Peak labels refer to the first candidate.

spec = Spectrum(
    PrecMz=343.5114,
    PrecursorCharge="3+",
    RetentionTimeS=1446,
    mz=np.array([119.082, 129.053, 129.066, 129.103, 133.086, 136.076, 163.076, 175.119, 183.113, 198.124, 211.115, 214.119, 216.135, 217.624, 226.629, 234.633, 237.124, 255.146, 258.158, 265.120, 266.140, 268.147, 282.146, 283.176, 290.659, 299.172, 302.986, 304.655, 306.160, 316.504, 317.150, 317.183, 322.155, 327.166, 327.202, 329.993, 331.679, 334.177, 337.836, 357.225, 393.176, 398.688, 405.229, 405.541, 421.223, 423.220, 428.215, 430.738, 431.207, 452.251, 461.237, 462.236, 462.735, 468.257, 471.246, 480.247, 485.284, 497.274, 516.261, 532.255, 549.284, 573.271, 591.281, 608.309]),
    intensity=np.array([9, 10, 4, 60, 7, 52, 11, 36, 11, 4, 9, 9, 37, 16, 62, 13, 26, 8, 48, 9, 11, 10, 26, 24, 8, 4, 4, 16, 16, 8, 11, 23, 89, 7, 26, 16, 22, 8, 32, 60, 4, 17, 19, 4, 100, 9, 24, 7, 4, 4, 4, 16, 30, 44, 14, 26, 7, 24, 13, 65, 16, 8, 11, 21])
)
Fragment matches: immonium Y (136.076) | y1 (175.119) | b2-H2O (198.124) | y3²⁺ (211.115) | b2 (216.135) | internal TY-CO (237.124) | y2-CH4SO (258.158) | internal TY (265.120) | b3-H2O (299.172) | b5²⁺ (304.655) | b3 (317.183) | y2 (322.155) | precursor-NH3³⁺ (337.836) | y3-CH4SO (357.225) | internal TYQ (393.176) | y6-NH3²⁺ (398.688) | y3 (421.223) | a4 (452.251) | b4-H2O (462.236) | y7-NH3²⁺ (462.735) | y7²⁺ (471.246) | b4 (480.247) | y4-CH4SO (485.284) | y4-NH3 (532.255) | y4 (549.284) | b5-NH3 (591.281) | b5 (608.309)
Candidate sequences:
1) SKTYQVM[+15.9949]R (0.99)
Chemical formula: C43H73N13O14S; Calculated monoisotopic mass: 1027.5121 Da; Error: +0.3 ppm; Order taken from the database: none

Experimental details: The sample was prepared from Homo sapiens. Peptides were generated by digestion with trypsin. The technique used to fragment the peptides was HCD.